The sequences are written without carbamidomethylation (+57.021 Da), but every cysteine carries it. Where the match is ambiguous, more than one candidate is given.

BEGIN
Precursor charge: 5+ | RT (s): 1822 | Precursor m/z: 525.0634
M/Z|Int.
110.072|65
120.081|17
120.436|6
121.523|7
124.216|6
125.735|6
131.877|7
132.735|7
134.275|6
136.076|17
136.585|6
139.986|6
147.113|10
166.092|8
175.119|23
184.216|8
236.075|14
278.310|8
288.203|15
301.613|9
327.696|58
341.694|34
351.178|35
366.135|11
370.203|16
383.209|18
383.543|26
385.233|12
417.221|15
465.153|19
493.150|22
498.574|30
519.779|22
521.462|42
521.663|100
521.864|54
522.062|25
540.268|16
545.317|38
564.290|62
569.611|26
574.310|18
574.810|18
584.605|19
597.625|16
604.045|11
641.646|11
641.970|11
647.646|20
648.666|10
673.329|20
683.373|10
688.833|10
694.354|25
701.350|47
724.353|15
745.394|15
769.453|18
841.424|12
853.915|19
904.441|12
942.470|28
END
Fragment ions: 521.66 is precursor-NH3^5 | 110.07 is imm H | 564.29 is y4+ | 521.86 is precursor-NH3^5 isotope | 701.35 is y5+ | 521.46 is precursor-H2O^5 | 545.32 is b4+ | 351.18 is y5++ | 341.69 is b5++ | 498.57 is b13+++ | 569.61 is b15+++ | 522.06 is precursor-NH3^5 2nd isotope | 175.12 is y1+ | 519.78 is b9++ | 673.33 is y11++ | 853.92 is b15++ | 120.08 is imm F | 370.20 is b6++ | 417.22 is y3+ | 904.44 is b16++
Candidate peptides: {"FRLQHGLEGHTGCVNTLHFNQR": "almost certain"}
Modified residues: only the fixed ones
Mass error: -0.9 ppm
Intensity explained: 54%
Protein match: DDB1- and CUL4-associated factor 8 (DCAF8, Q5TAQ9)
Organism: Homo sapiens
Neutral mass: 2620.281 Da

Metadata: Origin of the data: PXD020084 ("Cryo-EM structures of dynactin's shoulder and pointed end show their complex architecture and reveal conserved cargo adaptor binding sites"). Taxon: Homo sapiens. Sample details: run type: fraction series; material: purified dynactin complex from brain; treatment: BS3 crosslinking; dose: 1.5 mM BS3; time: 2 hours crosslinking at 4 °C; extract: strong cation exchange crosslink enrichment; fraction: SCX fractions 24-27. Cleavage enzyme: trypsin. Spectrometer: Orbitrap Fusion Lumos.